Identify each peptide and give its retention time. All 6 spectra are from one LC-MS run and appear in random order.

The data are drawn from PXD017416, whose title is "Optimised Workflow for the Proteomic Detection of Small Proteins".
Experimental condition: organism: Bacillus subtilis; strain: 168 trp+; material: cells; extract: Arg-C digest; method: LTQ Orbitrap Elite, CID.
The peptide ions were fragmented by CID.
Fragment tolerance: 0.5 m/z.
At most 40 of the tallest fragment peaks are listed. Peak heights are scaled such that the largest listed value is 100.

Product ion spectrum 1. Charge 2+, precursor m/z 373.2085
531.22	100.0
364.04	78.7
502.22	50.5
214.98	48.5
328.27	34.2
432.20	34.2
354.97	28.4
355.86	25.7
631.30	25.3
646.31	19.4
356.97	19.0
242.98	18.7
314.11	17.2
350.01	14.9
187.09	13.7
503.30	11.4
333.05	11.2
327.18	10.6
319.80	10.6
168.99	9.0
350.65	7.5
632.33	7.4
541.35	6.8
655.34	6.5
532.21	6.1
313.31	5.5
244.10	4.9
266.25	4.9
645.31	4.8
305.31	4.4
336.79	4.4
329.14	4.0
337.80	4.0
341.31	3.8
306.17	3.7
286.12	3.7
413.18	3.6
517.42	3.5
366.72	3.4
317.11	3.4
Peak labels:
ion	m/z
y3+ +KGE	333.05
y4+ +V	432.20
y5+ +V	531.22
y5++	266.25
y6+ +D	646.31
b2+ +VD	214.98
b3+ +V	314.11
b4+ +V	413.18
b5+ +K	541.35
a2+	187.09
a3+	286.12
p-H2O++	364.04
y5+ isotope	532.21
Candidate: VDVVKGE (confidence 0.99)
Eluted at 29.4 min

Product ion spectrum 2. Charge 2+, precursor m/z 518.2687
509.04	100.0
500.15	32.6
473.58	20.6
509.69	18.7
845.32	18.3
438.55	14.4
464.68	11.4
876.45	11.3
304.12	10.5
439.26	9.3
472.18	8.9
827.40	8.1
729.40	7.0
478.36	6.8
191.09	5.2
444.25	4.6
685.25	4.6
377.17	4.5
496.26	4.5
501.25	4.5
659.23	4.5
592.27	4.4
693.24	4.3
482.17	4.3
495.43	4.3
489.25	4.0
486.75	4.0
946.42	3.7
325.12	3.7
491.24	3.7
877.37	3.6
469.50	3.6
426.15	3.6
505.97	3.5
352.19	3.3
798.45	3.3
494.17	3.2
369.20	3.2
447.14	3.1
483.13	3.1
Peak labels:
ion	m/z
y2+ +TA	191.09
y4+ +SV	377.17
y5+ +T	478.36
y6+ +N	592.27
y7+ +T	693.24
b5+	444.25
b7+ +NT	659.23
b9+ +SV	845.32
y9-NH3+	876.45
b4-H2O+	325.12
b5-H2O+	426.15
b8-NH3+	729.40
b9-H2O+	827.40
p-H2O++	509.04
y9-NH3+ isotope	877.37
Candidate: AASLTNTSVTA (confidence 0.99)
Eluted at 57.4 min

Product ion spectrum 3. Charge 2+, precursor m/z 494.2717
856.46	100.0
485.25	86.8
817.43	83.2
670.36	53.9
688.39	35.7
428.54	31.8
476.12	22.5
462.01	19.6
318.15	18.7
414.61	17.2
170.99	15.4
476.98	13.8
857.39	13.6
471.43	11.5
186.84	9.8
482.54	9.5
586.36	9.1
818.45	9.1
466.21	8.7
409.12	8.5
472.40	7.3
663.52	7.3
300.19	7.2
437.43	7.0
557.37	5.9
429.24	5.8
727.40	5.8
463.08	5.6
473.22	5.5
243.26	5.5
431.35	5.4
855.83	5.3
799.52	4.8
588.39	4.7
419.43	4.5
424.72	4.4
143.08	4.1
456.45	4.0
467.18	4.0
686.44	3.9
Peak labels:
ion	m/z
y3+ +EGL	318.15
y4+ +L	431.35
y6+ +KE	688.39
b2+ +EI	243.26
b5+ +GKE	557.37
b6+ +L	670.36
b7+ +E	799.52
b8+ +G	856.46
y7-H2O+	727.40
p-H2O++	485.25
b8+ isotope	857.39
Candidate: EIGKELEGL (confidence 0.99)
Eluted at 103.1 min

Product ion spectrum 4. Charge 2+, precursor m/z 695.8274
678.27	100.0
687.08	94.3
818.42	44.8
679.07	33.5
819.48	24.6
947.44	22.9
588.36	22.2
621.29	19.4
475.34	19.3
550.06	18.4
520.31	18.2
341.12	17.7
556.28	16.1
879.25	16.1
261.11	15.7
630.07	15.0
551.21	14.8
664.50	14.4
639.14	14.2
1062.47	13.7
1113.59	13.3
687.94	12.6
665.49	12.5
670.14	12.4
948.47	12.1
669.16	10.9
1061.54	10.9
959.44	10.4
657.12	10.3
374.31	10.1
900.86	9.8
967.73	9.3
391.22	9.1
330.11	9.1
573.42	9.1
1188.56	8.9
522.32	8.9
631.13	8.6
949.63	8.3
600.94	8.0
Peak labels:
ion	m/z
y3+ +GGK	261.11
y4+ +L	374.31
y5+ +T	475.34
y6+ +L	588.36
y8+ +DD	818.42
y9+ +E	947.44
y10+ +N	1061.54
b4+	330.11
b6-NH3+	556.28
b7-H2O+	670.14
p-H2O++	687.08
y8+ isotope	819.48
y9+ isotope	948.47
Candidate: GGTNNEDDLTLGGK (confidence 0.99)
Eluted at 49.3 min

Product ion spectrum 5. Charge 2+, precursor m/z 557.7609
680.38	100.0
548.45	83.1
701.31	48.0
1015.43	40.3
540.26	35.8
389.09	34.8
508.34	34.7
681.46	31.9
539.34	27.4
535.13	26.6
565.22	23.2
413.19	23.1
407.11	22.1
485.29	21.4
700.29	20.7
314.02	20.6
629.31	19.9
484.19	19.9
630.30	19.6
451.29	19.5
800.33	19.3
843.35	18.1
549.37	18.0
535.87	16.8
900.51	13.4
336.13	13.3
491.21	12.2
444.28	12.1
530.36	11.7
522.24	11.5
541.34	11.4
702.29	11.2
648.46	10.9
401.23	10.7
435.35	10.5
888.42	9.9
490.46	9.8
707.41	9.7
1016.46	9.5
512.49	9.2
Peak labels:
ion	m/z
y3+ +YIR	451.29
y4+ +N	565.22
y5+ +D	680.38
y6+ +Y	843.35
y7+ +G	900.51
y8+ +D	1015.43
y8++	508.34
a5+	522.24
p-H2O++	548.45
y5+ isotope	681.46
y8+ isotope	1016.46
Candidate: VDGYDNYIR (confidence 0.99)
Eluted at 61.2 min

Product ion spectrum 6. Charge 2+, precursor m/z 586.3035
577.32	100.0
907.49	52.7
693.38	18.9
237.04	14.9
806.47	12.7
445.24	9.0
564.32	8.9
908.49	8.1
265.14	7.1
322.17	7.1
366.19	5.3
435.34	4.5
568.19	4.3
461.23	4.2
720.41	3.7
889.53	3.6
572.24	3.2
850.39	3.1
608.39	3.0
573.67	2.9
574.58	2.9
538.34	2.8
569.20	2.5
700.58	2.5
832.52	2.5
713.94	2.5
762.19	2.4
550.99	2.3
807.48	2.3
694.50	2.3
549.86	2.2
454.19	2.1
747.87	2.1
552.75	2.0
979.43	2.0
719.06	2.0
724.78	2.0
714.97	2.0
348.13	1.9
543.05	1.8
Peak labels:
ion	m/z
y2+ +FR	322.17
y3+ +L	435.34
y4+ +E	564.32
y5+ +E	693.38
y6+ +L	806.47
y7+ +T	907.49
b2+ +TY	265.14
b3+ +T	366.19
b5+ +LE	608.39
b7+ +EL	850.39
y7-H2O+	889.53
y7-H2O++	445.24
b3-H2O+	348.13
b4-H2O+	461.23
b7-H2O+	832.52
b8-H2O+	979.43
a2+	237.04
p-H2O++	577.32
y5+ isotope	694.50
y6+ isotope	807.48
y7+ isotope	908.49
Candidate: TYTLEELFR (confidence 0.99)
Eluted at 157.4 min